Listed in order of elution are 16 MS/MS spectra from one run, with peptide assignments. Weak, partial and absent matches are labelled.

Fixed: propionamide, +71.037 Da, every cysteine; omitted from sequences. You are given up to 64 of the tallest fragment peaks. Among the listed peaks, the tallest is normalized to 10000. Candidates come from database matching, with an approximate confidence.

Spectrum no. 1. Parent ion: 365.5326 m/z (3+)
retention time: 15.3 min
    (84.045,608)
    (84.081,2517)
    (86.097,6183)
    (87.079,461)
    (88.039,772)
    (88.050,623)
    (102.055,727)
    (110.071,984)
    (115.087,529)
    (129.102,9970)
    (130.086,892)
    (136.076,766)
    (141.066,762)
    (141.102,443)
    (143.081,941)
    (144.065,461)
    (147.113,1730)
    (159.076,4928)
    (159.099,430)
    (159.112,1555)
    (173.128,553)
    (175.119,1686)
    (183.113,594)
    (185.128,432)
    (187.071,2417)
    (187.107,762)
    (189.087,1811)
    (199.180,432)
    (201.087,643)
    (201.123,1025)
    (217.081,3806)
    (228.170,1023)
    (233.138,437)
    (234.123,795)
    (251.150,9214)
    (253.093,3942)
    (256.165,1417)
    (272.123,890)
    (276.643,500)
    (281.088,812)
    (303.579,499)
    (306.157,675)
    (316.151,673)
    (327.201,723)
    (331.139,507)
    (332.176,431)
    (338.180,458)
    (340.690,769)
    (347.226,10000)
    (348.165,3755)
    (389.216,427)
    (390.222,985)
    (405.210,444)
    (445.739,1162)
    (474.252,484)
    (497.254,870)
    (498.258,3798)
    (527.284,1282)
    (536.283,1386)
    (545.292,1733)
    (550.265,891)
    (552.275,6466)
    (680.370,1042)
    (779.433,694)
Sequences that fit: {"VSEVKP[Oxidation]TYR": "likely, 75%"}
Ion assignments: 175.119 y1 +R, 338.180 y2 +Y, 552.275 y4 +P[Oxidation]T, 276.643 y4^2, 680.370 y5 +K, 340.690 y5^2, 779.433 y6 +V, 390.222 y6^2, 498.258 y8^2 +SE, 187.107 b2 +VS, 316.151 b3 +E, 332.176 y5-NH3^2, 445.739 y7-H2O^2, 159.112 a2, 84.045 immonium E-H2O, 84.081 immonium K-NH3, 102.055 immonium E, 136.076 immonium Y

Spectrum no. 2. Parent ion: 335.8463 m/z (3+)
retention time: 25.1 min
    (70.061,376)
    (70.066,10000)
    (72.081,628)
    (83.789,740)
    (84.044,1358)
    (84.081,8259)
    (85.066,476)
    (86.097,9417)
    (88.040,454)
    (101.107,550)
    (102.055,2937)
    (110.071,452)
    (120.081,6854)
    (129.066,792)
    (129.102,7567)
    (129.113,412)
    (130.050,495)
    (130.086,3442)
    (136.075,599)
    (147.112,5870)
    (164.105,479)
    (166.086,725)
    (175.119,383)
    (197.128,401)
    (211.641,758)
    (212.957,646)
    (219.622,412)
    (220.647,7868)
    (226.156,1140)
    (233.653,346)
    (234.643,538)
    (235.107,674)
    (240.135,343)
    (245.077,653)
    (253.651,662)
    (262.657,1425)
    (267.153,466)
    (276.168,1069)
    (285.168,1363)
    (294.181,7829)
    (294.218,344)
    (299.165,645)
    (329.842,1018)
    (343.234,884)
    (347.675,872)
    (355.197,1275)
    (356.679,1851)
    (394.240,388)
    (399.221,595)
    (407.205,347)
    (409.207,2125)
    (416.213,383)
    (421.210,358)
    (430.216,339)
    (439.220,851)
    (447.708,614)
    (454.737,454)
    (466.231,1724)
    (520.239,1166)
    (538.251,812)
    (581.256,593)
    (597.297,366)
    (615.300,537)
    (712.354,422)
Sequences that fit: {"PKELEDFK": "confident, 99%"}
Modifications: none; Cleavages seen: 7 of 7; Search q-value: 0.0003
Ion assignments: 147.112 y1 +K, 294.181 y2 +F, 409.207 y3 +D, 538.251 y4 +E, 454.737 y7^2 +KEL, 226.156 b2 +PK, 355.197 b3 +E, 234.643 b4^2 +L, 299.165 b5^2 +E, 712.354 b6 +D, 356.679 b6^2, 430.216 b7^2 +F, 129.102 y1-H2O, 130.086 y1-NH3, 276.168 y2-H2O, 520.239 y4-H2O, 347.675 b6-H2O^2, 421.210 b7-H2O^2, 329.842 precursor-H2O^3, 245.077 ED internal, 70.066 immonium P, 84.044 immonium E-H2O, 84.081 immonium K-NH3, 86.097 immonium L/I, 88.040 immonium D, 101.107 immonium K, 102.055 immonium E, 120.081 immonium F

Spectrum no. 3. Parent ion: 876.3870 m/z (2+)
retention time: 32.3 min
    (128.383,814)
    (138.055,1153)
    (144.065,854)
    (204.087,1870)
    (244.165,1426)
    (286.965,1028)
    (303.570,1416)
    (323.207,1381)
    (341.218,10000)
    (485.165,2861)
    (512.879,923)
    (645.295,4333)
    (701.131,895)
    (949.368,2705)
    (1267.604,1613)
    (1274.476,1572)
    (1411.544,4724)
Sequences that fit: {"AEFDPGQDTYQHPPK and a sodium ion in place of a proton (+21.982 Da), position not fixed by the fragments": "possible, 40%"}
Ion assignments: 244.165 y2 +PK, 341.218 y3 +P, 1267.604 y11, 485.165 b4, 1274.476 b11, 1411.544 b12 +H, 323.207 y3-H2O

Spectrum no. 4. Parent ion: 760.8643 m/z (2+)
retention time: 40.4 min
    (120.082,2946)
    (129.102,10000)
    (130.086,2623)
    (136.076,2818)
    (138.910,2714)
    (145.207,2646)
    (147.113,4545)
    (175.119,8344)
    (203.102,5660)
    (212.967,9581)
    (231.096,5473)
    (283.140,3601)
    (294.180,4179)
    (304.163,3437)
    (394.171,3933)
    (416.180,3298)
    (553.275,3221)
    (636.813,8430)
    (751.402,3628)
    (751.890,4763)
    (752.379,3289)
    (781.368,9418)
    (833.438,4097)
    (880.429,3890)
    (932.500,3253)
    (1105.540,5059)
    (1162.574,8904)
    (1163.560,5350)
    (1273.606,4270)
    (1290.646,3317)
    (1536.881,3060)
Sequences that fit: unassigned

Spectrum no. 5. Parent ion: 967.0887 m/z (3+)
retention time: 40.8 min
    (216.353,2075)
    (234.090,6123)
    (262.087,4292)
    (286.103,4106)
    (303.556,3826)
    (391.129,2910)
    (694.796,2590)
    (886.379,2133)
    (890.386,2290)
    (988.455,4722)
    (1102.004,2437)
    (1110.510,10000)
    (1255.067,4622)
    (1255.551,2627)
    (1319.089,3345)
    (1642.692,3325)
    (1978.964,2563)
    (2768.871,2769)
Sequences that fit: {"SCESNSPFPVHPGTPECCTHEGLEK via the M+1 peak": "probable, 90%"}
Modifications: only the fixed ones; Cleavages seen: 6 of 24; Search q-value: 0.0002
Ion assignments: 1642.692 y14, 890.386 y15^2 +H, 988.455 y17^2 +PV, 1110.510 y19^2 +PF, 1319.089 y23^2, 262.087 b2 +SC, 391.129 b3 +E, 1102.004 y19-NH3^2, 234.090 a2

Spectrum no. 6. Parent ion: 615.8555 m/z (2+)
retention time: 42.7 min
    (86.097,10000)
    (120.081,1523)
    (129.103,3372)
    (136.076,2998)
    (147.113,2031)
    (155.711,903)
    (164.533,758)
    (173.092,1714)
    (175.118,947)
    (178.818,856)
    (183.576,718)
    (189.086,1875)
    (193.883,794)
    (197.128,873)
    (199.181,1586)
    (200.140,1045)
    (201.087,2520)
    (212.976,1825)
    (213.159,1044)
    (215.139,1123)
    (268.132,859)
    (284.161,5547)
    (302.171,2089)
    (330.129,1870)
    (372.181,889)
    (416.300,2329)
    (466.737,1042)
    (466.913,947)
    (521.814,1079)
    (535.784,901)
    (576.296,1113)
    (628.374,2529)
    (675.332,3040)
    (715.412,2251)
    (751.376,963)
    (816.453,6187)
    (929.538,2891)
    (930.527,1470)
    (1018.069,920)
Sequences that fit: {"STILTSPDLRK": "confident, 99%"}
Modifications: none; Cleavages seen: 7 of 10; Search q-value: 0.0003
Ion assignments: 147.113 y1 +K, 416.300 y3 +LR, 628.374 y5 +PD, 715.412 y6 +S, 816.453 y7 +T, 929.538 y8 +L, 521.814 y9^2 +I, 189.086 b2 +ST, 302.171 b3 +I, 129.103 y1-H2O, 284.161 b3-H2O, 197.128 TI-H2O internal, 215.139 TI internal, 86.097 immonium L/I

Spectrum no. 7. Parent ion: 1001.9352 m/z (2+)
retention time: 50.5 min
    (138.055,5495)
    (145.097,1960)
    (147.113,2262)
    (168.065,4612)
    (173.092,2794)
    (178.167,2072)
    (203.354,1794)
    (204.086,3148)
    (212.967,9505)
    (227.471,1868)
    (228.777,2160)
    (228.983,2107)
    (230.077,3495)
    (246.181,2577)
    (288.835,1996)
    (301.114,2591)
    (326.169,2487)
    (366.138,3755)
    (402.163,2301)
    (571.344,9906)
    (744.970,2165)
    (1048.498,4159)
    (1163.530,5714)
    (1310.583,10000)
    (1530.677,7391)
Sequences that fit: {"TANDAGYFDNEM[Dioxidation]APVEVK": "probable, 85%"}
Modifications: dioxidation on M12; Cleavages seen: 9 of 17; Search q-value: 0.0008
Ion assignments: 147.113 y1 +K, 246.181 y2 +V, 571.344 y5 +PVE, 1048.498 y9, 1163.530 y10 +D, 1310.583 y11 +F, 1530.677 y13 +GY, 173.092 b2 +TA, 402.163 b4 +ND, 145.097 a2, 230.077 ND internal, 301.114 AND internal, 326.169 PVE internal

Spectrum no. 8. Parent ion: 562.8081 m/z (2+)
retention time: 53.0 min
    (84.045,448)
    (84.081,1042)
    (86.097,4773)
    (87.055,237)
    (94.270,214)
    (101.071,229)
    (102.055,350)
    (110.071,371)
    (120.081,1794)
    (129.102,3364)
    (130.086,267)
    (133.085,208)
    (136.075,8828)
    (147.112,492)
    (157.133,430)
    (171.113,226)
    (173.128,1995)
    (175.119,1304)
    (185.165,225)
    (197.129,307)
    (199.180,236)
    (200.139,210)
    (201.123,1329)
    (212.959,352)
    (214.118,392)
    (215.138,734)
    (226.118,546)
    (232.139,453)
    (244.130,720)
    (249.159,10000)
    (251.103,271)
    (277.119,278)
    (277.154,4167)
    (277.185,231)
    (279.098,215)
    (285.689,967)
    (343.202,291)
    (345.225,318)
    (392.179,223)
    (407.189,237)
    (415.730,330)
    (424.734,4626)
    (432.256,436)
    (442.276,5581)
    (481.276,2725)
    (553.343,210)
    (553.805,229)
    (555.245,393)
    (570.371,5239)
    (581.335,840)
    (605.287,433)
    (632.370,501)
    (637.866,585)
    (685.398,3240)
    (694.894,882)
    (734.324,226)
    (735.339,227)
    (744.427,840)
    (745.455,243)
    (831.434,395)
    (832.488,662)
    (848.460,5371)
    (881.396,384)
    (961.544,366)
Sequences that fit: {"YLYDKPLGR": "confident, 99%"}
Modifications: none; Cleavages seen: 8 of 8; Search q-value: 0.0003
Ion assignments: 175.119 y1 +R, 232.139 y2 +G, 345.225 y3 +L, 442.276 y4 +P, 570.371 y5 +K, 285.689 y5^2, 685.398 y6 +D, 343.202 y6^2, 848.460 y7 +Y, 424.734 y7^2, 961.544 y8 +L, 481.276 y8^2, 277.154 b2 +YL, 555.245 b4 +YD, 553.343 y5-NH3, 831.434 y7-NH3, 415.730 y7-H2O^2, 249.159 a2, 553.805 precursor-H2O^2, 171.113 LG internal, 244.130 DK internal, 251.103 YD-CO internal, 279.098 YD internal, 392.179 LYD internal, 407.189 YDK internal, 84.081 immonium K-NH3, 86.097 immonium L/I, 136.075 immonium Y

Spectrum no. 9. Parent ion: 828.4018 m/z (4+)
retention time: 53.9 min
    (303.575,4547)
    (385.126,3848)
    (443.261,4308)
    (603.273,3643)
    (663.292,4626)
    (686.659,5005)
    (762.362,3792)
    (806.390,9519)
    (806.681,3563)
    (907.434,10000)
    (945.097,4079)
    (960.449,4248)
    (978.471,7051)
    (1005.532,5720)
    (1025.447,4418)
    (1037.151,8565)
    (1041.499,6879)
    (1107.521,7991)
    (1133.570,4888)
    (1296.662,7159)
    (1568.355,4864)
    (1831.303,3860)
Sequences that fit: {"FSEAEVVPVPVKDM[Oxidation]ETAQTQEATSEDSQLK via the M+1 peak": "possible, 55%"}
Ion assignments: 806.390 y7, 907.434 y8 +T, 978.471 y9 +A, 1107.521 y10 +E, 663.292 b6, 762.362 b7 +V, 960.449 y9-H2O

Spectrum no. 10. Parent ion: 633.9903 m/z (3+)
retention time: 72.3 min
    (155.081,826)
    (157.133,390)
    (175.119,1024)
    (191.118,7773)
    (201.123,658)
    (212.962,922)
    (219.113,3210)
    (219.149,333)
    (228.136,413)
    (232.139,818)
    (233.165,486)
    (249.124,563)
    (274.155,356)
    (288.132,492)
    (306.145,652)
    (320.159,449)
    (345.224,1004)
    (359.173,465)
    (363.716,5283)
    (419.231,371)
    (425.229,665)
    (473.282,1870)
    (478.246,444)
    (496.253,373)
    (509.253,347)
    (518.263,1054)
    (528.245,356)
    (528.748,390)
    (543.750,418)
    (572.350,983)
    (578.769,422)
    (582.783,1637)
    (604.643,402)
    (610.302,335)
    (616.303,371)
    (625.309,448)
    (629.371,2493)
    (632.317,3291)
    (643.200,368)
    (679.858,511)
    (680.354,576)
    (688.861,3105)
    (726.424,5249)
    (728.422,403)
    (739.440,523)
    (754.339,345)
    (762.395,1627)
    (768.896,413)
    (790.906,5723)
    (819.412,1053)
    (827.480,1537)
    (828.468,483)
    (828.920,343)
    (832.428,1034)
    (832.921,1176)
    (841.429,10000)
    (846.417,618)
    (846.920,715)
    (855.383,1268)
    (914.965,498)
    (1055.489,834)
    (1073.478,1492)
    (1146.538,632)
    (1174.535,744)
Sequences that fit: {"AFTGFIVEADTPGVQIGR, carrying a sodium ion in place of a proton (+21.982 Da) at an undetermined site": "probable, 90%"}
Ion assignments: 175.119 y1 +R, 232.139 y2 +G, 345.224 y3 +I, 473.282 y4 +Q, 572.350 y5 +V, 629.371 y6 +G, 726.424 y7 +P, 363.716 y7^2, 827.480 y8 +T, 518.263 y10^2 +AD[Cation:Na], 582.783 y11^2 +E, 632.317 y12^2 +V, 688.861 y13^2 +I, 762.395 y14^2 +F, 790.906 y15^2 +G, 841.429 y16^2 +T, 914.965 y17^2 +F, 219.113 b2 +AF, 320.159 b3 +T, 1073.478 b10, 1174.535 b11 +T, 509.253 y10-H2O^2, 1146.538 y11-H2O, 679.858 y13-H2O^2, 680.354 y13-NH3^2, 832.428 y16-H2O^2, 832.921 y16-NH3^2, 359.173 b4-H2O, 1055.489 b10-H2O, 191.118 a2, 155.081 PG internal, 228.136 VQ internal, 249.124 FT internal, 288.132 FTG-H2O internal, 306.145 FTG internal, 419.231 TGFI internal

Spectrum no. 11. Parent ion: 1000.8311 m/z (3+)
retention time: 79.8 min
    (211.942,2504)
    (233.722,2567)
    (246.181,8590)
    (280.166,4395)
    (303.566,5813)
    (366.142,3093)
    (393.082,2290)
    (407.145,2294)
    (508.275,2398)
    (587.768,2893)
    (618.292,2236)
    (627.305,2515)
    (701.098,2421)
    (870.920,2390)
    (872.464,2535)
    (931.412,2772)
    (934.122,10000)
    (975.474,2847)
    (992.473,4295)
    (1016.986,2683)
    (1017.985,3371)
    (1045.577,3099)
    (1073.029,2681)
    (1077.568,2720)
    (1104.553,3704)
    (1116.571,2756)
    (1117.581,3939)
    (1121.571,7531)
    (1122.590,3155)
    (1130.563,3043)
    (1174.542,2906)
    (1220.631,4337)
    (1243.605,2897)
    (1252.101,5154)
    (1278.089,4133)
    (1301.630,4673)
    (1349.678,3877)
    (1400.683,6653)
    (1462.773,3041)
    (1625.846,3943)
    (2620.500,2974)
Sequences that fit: {"SIPTVNENLEN[Deamidated]YYLEVNELEKFDVK": "possible, 50%", "SIPTVNEN[Deamidated]LENYYLEVNELEKFDVK": "unlikely, 35%", "SIPTVN[Deamidated]ENLENYYLEVNELEKFDVK": "unlikely, 10%"}
Localization is not certain.
Ion assignments (first sequence): 246.181 y2 +VK, 508.275 y4 +FD, 1121.571 y9, 1220.631 y10 +V, 1349.678 y11 +E, 1462.773 y12 +L, 1625.846 y13 +Y, 1016.986 y16^2 +EN[Deamidated]Y, 1130.563 y18^2 +NL, 1252.101 y20^2 +NE, 1301.630 y21^2 +V, 1400.683 y23^2 +PT, 934.122 y23^3, 1104.553 y9-NH3, 1243.605 y20-NH3^2, 280.166 b3-H2O

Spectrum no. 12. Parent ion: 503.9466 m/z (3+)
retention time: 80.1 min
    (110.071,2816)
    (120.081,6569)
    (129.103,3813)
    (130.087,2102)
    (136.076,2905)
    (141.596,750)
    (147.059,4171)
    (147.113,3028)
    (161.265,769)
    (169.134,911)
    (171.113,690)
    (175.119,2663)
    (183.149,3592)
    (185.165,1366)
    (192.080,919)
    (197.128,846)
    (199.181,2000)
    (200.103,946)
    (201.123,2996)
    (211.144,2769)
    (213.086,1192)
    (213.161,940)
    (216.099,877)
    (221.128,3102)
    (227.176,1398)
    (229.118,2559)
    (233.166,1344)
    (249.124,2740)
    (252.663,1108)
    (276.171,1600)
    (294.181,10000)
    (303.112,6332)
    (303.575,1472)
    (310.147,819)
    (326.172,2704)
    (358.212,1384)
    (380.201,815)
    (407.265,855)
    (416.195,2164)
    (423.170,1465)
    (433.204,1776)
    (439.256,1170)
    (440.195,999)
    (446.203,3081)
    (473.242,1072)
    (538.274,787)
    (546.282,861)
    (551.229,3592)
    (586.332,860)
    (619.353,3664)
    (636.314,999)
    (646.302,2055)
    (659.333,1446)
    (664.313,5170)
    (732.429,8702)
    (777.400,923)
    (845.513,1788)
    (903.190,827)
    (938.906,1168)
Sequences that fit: {"TFCQLILDPIFK via the M+1 peak": "confident, 99%"}
Modifications: only the fixed ones; Cleavages seen: 9 of 11; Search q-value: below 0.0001
Ion assignments: 147.113 y1 +K, 294.181 y2 +F, 407.265 y3 +I, 252.663 y4^2 +P, 732.429 y6 +LD, 845.513 y7 +I, 249.124 b2 +TF, 423.170 b3 +C, 551.229 b4 +Q, 664.313 b5 +L, 777.400 b6 +I, 129.103 y1-H2O, 130.087 y1-NH3, 276.171 y2-H2O, 646.302 b5-H2O, 221.128 a2, 636.314 a5, 183.149 PI-CO internal, 199.181 LI-CO internal, 201.123 LD-CO internal, 211.144 PI internal, 213.086 DP internal, 227.176 LI internal, 229.118 LD internal, 303.112 CQ internal, 326.172 LDP internal, 358.212 PIF internal, 416.195 CQL internal, 439.256 ILDP internal, 473.242 DPIF internal, 120.081 immonium F

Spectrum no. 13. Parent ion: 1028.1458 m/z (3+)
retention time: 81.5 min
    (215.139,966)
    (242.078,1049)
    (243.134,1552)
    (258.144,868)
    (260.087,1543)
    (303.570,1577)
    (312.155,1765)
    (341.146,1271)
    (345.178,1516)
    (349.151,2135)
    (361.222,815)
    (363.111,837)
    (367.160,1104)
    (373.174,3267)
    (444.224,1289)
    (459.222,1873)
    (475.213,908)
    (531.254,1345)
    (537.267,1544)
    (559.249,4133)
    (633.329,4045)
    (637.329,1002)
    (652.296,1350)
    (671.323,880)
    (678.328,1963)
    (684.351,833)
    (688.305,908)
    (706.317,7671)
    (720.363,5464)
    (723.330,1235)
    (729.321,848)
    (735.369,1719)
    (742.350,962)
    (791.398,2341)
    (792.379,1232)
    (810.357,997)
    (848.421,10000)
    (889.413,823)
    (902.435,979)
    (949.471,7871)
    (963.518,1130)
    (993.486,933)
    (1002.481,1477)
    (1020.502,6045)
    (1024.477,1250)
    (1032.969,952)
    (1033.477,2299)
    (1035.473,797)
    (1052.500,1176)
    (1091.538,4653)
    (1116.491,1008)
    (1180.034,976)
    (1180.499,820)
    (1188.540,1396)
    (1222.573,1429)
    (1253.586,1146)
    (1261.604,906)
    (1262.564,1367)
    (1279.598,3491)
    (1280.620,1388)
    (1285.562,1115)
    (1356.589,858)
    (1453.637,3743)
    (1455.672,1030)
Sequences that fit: {"DSGLWFPVDPGADASLCGMAATGASGTNSVR via the M+1 peak": "confident, 99%"}
Modifications: only the fixed ones; Cleavages seen: 17 of 30; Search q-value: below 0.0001
Ion assignments: 361.222 y3 +SVR, 633.329 y6 +GTN, 720.363 y7 +S, 791.398 y8 +A, 848.421 y9 +G, 949.471 y10 +T, 1020.502 y11 +A, 1091.538 y12 +A, 1222.573 y13 +M, 1279.598 y14 +G, 1453.637 y15 +C, 1032.969 y22^2, 1188.540 y25^2 +PVD, 260.087 b3 +DSG, 373.174 b4 +L, 559.249 b5 +W, 706.317 b6 +F, 902.435 b8 +PV, 1002.481 y11-H2O, 537.267 y12-H2O^2, 1261.604 y14-H2O, 1262.564 y14-NH3, 1180.034 y25-NH3^2, 242.078 b3-H2O, 688.305 b6-H2O, 345.178 a4, 531.254 a5, 258.144 SGL internal, 312.155 PVD internal, 341.146 DPGA internal, 363.111 CGM internal, 444.224 SGLW internal, 459.222 FPVD internal, 1033.477 y22^2 iso1

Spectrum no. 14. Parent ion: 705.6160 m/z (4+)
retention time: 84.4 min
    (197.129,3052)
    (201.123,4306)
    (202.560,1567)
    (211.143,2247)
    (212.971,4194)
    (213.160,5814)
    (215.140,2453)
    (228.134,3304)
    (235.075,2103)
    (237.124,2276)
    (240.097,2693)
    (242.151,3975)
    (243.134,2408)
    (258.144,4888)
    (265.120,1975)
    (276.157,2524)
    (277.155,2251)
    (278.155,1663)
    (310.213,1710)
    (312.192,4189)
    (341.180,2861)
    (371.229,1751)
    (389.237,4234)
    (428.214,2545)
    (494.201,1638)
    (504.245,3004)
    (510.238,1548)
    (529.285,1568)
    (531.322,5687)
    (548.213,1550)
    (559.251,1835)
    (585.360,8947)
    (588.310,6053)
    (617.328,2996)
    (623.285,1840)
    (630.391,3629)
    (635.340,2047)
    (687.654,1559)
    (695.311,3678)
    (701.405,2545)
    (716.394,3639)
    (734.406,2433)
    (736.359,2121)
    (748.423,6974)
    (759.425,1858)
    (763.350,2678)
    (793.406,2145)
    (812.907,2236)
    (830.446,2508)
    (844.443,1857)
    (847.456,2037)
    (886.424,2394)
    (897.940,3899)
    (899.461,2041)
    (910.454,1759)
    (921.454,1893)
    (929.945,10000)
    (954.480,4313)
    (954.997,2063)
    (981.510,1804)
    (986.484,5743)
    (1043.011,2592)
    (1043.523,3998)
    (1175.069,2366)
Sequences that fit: {"VISAVTYIISM[Oxidation]FEDDKELYPVIEK via the M+1 peak": "confident, 99%"}
Modifications: oxidation on M11; Cleavages seen: 12 of 23; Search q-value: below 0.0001
Ion assignments: 276.157 y2 +EK, 389.237 y3 +I, 585.360 y5 +PV, 748.423 y6 +Y, 812.907 y13^2, 886.424 y14^2 +M[Oxidation], 929.945 y15^2 +S, 986.484 y16^2 +I, 1175.069 y19^2 +TYI, 213.160 b2 +VI, 371.229 b4 +SA, 734.406 b7 +VTY, 258.144 y2-H2O, 897.940 y15-CH4SO^2, 954.480 y16-CH4SO^2, 716.394 b7-H2O, 310.213 PVI internal

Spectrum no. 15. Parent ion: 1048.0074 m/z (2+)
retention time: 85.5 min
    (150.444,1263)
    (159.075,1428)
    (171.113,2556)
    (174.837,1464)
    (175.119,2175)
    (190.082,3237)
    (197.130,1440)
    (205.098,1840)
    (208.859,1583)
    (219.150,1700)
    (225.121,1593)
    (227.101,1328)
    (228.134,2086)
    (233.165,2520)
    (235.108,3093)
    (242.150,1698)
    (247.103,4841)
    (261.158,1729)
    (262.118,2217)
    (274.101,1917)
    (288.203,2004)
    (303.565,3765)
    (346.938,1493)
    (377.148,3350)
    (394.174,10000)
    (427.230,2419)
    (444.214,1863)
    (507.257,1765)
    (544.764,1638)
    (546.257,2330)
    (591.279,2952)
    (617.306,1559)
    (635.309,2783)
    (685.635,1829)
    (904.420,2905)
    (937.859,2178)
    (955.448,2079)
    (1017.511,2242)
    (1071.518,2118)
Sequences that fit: {"AYAGDIANQLASDAVQIFGGN": "probable, 90%"}
Modifications: none; Cleavages seen: 9 of 20; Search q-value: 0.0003
Ion assignments: 190.082 y2 +GN, 247.103 y3 +G, 394.174 y4 +F, 507.257 y5 +I, 635.309 y6 +Q, 235.108 b2 +AY, 591.279 b6, 904.420 b9 +ANQ, 1017.511 b10 +L, 377.148 y4-NH3, 1071.518 b11-NH3, 159.075 AS internal, 171.113 AV internal, 205.098 FG internal, 228.134 VQ internal, 233.165 IF-CO internal, 242.150 QL internal, 261.158 IF internal, 262.118 FGG internal, 427.230 IANQ internal

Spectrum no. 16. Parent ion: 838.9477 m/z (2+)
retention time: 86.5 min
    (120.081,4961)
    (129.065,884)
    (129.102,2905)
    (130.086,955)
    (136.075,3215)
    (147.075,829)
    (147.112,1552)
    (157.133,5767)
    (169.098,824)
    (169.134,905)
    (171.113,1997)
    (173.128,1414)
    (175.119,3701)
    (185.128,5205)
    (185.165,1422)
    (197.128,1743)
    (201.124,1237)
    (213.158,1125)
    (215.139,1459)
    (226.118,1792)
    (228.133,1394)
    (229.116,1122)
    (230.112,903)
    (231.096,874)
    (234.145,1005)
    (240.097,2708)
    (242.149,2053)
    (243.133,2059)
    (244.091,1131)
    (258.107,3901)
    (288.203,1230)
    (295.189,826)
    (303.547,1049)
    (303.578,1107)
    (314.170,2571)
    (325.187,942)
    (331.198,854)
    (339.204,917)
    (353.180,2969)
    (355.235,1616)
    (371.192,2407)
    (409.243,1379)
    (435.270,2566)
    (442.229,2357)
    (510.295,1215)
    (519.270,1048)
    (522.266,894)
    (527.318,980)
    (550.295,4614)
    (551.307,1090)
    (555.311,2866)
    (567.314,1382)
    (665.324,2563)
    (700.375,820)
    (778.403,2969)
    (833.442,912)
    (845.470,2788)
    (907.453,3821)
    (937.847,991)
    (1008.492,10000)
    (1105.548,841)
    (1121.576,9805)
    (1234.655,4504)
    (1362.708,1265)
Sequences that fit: {"ALEQLLTELDDFLR via the M+1 peak": "confident, 99%"}
Modifications: none; Cleavages seen: 12 of 13; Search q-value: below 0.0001
Ion assignments: 175.119 y1 +R, 288.203 y2 +L, 435.270 y3 +F, 550.295 y4 +D, 665.324 y5 +D, 778.403 y6 +L, 907.453 y7 +E, 1008.492 y8 +T, 1121.576 y9 +L, 1234.655 y10 +L, 1362.708 y11 +Q, 185.128 b2 +AL, 314.170 b3 +E, 442.229 b4 +Q, 555.311 b5 +L, 157.133 a2, 527.318 a5, 197.128 LT-H2O internal, 201.124 LD-CO internal, 215.139 LT internal, 229.116 LD internal, 230.112 EQ-CO internal, 231.096 TE internal, 240.097 EQ-H2O internal, 242.149 QL internal, 243.133 LE internal, 258.107 EQ internal, 353.180 LEQ-H2O internal, 355.235 QLL internal, 371.192 LEQ internal, 120.081 immonium F

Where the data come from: Organism(s): Bos taurus. The digesting enzyme was trypsin. Acquisition instrument: Q Exactive HF.